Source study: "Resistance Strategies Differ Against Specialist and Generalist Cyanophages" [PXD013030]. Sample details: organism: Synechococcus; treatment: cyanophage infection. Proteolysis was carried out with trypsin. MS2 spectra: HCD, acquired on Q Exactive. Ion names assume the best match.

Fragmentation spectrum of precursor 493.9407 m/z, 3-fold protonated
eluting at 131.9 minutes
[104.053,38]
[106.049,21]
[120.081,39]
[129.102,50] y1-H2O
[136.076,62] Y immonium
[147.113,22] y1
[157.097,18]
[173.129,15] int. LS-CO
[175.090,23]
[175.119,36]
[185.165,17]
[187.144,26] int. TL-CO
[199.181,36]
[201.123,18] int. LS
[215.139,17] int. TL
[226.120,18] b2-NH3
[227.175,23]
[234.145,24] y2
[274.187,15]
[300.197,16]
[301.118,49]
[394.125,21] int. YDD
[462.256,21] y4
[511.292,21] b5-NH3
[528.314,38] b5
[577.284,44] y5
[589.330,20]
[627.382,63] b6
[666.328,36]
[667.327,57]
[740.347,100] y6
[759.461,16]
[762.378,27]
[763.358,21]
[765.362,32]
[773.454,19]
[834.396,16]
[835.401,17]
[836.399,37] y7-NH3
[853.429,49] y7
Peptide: GK(cam)ATLVIYDDLSK, 50%; alternatively (cam)-GKATLVIYDDLSK, 15%; alternatively something else, 35%